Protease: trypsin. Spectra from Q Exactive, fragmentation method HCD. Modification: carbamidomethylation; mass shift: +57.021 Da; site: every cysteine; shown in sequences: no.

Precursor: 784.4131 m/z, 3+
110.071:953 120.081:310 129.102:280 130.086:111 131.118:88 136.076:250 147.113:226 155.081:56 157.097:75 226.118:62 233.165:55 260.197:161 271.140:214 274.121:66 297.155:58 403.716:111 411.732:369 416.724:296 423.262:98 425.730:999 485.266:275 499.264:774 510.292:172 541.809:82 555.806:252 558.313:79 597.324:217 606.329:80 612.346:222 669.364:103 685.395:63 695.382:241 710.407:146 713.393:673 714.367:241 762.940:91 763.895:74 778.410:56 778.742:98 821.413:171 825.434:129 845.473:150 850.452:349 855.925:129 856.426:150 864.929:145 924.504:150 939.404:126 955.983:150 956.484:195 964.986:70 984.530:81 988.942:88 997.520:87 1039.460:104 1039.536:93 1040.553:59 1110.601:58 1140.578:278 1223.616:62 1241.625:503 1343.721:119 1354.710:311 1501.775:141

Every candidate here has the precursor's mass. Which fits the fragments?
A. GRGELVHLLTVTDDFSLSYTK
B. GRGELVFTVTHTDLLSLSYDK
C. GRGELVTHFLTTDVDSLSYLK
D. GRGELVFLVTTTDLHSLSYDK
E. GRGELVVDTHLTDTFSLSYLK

Candidate C. Matched b and y fragment ions: 2 for A, 4 for B, 26 for C, 3 for D and 9 for E.

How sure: secure, 99%
Annotation:
110.071: imm(H)
120.081: imm(F)
129.102: y1-18
130.086: y1-17
136.076: imm(Y)
147.113: y1
260.197: y2
416.724: b8-18^2
423.262: y3
425.730: b8^2
499.264: b9^2
510.292: y4
555.806: b10^2
597.324: b11-18^2
606.329: b11^2
612.346: b6
685.395: a7
695.382: b7-18
710.407: y6
713.393: b7
714.367: b13^2
763.895: b14^2
778.410: prec-18^3
778.742: prec-17^3
821.413: b15^2
825.434: y7
850.452: b8
855.925: b16-18^2
856.426: b16-18^2 M+1
864.929: b16^2
924.504: y8
955.983: b18-18^2
956.484: b18-18^2 M+1
964.986: b18^2
997.520: b9
1039.536: y9
1110.601: b10
1140.578: y10
1223.616: y11-18
1241.625: y11
1354.710: y12
1501.775: y13